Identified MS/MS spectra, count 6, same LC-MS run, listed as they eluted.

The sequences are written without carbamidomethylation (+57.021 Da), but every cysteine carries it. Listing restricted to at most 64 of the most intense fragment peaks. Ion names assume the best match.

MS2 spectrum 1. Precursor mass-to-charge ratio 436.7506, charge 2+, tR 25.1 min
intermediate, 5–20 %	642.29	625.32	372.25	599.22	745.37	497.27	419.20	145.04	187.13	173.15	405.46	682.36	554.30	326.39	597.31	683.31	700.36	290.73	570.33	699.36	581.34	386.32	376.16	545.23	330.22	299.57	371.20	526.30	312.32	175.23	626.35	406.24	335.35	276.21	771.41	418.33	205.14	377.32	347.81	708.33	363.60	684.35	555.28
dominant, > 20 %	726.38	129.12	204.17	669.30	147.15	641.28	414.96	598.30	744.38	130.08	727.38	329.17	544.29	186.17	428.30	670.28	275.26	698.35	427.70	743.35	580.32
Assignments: 129.12 y1-H2O+ | 145.04 a2+ | 147.15 y1+ | 173.15 b2+ | 186.17 y2-H2O+ | 204.17 y2+ | 275.26 y3+ | 329.17 b3+ | 376.16 y4+ | 386.32 y8++ | 427.70 precursor-H2O++ | 497.27 b5+ | 526.30 y6-H2O+ | 544.29 y6+ | 545.23 y6+ isotope | 570.33 a6+ | 580.32 b6-H2O+ | 598.30 b6+ | 599.22 b6+ isotope | 669.30 b7+ | 670.28 b7+ isotope | 682.36 y7-H2O+ | 698.35 a8+ | 700.36 y7+ | 708.33 b8-H2O+ | 726.38 b8+ | 727.38 b8+ isotope | 771.41 y8+
Proposed sequence: TARPATAGK (confidence 99%)
Explained intensity: 61%
Backbone bonds with an ion: 7 of 8
Order not fixed by the main ion series: P4-A5

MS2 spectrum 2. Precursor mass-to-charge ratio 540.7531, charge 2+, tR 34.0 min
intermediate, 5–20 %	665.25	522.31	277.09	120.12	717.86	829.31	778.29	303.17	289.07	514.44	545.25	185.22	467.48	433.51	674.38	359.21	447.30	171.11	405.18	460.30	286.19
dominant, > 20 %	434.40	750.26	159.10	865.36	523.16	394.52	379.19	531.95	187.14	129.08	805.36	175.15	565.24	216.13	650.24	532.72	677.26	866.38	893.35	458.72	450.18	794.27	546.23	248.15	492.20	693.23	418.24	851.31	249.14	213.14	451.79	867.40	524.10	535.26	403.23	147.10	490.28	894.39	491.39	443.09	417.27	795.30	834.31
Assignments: 129.08 y1-H2O+ | 147.10 y1+ | 216.13 b2+ | 248.15 y2+ | 286.19 b3-NH3+ | 303.17 b3+ | 359.21 y3-H2O+ | 490.28 y4+ | 531.95 precursor-H2O++ | 650.24 y5+ | 778.29 y6+ | 865.36 y7+ | 866.38 y7+ isotope
Proposed sequence: TNSQCLETK (confidence 90%)
Explained intensity: 22%
Backbone bonds with an ion: 6 of 8
Order not fixed by the main ion series: T1-N2, L6-E7

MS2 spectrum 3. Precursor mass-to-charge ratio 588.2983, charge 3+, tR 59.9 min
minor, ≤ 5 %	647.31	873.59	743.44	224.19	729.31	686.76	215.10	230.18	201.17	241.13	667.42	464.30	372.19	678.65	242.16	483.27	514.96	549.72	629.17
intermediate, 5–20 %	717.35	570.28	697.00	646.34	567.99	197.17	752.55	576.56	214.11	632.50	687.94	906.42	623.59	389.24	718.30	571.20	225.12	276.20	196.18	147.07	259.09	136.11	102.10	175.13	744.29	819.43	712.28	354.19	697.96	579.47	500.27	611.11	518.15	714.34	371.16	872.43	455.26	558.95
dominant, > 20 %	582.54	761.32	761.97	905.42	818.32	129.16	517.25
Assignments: 175.13 y1+ | 214.11 a2+ | 224.19 b2-H2O+ | 225.12 b2-NH3+ | 276.20 y2+ | 354.19 b3-NH3+ | 389.24 y3+ | 483.27 b4-NH3+ | 517.25 y4+ | 518.15 y4+ isotope | 567.99 y10++ | 582.54 precursor-H2O+++ | 629.17 b5+ | 632.50 y11++ | 646.34 y5+ | 647.31 y5+ isotope | 687.94 b12++ or y12-H2O++ | 697.00 y12++ | 712.28 b6-H2O+ | 717.35 y6+ | 718.30 y6+ isotope | 744.29 b13++ | 752.55 y13-H2O++ | 761.32 y13++ | 818.32 y7+ | 819.43 y7+ isotope | 905.42 y8+ | 906.42 y8+ isotope
Proposed sequence: QLEEETKSTAEQLTR (confidence 99%)
Explained intensity: 61%
Backbone bonds with an ion: 12 of 14
Order not fixed by the main ion series: Q1-L2, T6-K7

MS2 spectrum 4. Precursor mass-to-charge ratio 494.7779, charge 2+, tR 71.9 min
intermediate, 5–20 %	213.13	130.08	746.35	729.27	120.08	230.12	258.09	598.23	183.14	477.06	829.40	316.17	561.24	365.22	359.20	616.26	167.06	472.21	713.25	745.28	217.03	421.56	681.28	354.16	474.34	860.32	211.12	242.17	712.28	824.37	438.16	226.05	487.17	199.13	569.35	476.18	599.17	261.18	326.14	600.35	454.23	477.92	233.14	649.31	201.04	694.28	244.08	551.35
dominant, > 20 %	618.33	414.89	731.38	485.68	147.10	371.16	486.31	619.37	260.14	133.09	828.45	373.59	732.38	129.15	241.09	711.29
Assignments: 129.15 y1-H2O+ | 133.09 a1+ | 147.10 y1+ | 230.12 a2+ | 258.09 b2+ | 260.14 y2+ | 371.16 b3+ | 414.89 y8++ | 474.34 y4+ | 485.68 precursor-H2O++ | 561.24 y5+ | 598.23 b6-H2O+ | 599.17 b6-H2O+ isotope | 616.26 b6+ | 618.33 y6+ | 619.37 y6+ isotope | 711.29 b7-H2O+ | 712.28 b7-H2O+ isotope | 729.27 b7+ | 731.38 y7+ | 732.38 y7+ isotope | 824.37 b8-H2O+ | 828.45 y8+ | 829.40 y8+ isotope
Proposed sequence: CPLGSTILK (confidence 99%)
Explained intensity: 63%
Backbone bonds with an ion: 8 of 8
Order not fixed by the main ion series: none

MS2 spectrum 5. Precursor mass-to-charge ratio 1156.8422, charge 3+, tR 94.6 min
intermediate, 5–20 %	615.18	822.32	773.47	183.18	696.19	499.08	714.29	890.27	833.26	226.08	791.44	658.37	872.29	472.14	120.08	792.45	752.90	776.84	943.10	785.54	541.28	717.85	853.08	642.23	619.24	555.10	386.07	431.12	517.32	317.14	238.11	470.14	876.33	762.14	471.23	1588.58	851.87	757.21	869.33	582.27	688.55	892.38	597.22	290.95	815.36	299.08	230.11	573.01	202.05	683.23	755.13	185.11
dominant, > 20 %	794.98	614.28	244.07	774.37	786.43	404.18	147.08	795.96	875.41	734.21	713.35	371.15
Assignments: 120.08 F immonium | 147.08 y1+ | 185.11 b2+ | 226.08 y2-H2O+ | 244.07 y2+ | 371.15 b4-H2O+ | 386.07 y3-H2O+ | 404.18 y3+ | 472.14 b5-H2O+ | 517.32 y4+ | 582.27 b12++ | 614.28 y5+ | 615.18 y5+ isotope | 619.24 b6+ | 658.37 b7-H2O+ or y11-H2O++ | 717.85 y12++ | 774.37 y6+ | 791.44 b8+ | 794.98 y14++ | 851.87 y15++ | 875.41 y7+ | 876.33 y7+ isotope | 890.27 b9+ | 1588.58 y14+
Proposed sequence: LAFGTEGDVDSASSLNSDNPGTENSQTCPLCPK (confidence 90%)
Explained intensity: 54%
Backbone bonds with an ion: 15 of 32
Order not fixed by the main ion series: L1-A2, F3-E6, G7-D8, D10-A12, S13-D18, P20-G21, T22-Q26

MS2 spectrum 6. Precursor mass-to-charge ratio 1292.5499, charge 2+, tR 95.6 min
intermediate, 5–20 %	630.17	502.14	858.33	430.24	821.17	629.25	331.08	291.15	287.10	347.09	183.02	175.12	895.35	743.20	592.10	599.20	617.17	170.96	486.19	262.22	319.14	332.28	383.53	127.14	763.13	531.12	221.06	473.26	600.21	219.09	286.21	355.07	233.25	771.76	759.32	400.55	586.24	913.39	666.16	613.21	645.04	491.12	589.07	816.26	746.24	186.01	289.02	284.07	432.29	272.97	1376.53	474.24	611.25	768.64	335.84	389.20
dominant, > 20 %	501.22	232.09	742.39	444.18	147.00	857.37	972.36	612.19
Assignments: 175.12 y1+ | 186.01 b2+ | 232.09 y2+ | 287.10 b3+ | 347.09 y3+ | 430.24 b4-NH3+ | 444.18 y4+ | 486.19 b5-H2O+ | 501.22 y5+ | 502.14 y5+ isotope | 599.20 b6-H2O+ | 611.25 y6-H2O+ | 612.19 y6-NH3+ | 613.21 y6-NH3+ isotope | 617.17 b6+ | 629.25 y6+ | 742.39 y7+ | 743.20 y7+ isotope | 759.32 b7-H2O+ | 816.26 b8-H2O+ | 857.37 y8+ | 858.33 y8+ isotope | 895.35 y17-H2O++ | 972.36 y9+
Proposed sequence: GQTCGLCGNFNGFAQDDLQGPDGR (confidence 99%)
Explained intensity: 58%
Backbone bonds with an ion: 12 of 23
Order not fixed by the main ion series: G1-Q2, C4-L6, C7-Q15

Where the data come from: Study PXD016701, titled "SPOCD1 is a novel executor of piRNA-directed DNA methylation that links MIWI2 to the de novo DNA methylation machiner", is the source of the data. This one is from Mus musculus. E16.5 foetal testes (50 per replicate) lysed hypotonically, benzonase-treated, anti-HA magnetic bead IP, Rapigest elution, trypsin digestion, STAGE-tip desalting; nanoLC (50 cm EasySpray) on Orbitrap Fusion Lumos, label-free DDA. Conditions of this sample: material: foetal testis; time: embryonic day 16.5; genotype: Spocd1 HA-tagged (Spocd1HA/+); treatment: benzonase; extract: anti-HA immunoprecipitation. Proteins were proteolysed with trypsin. Note that the data were acquired on Orbitrap Fusion Lumos with HCD fragmentation. Low-resolution MS/MS; allow 0.5 m/z on fragment masses.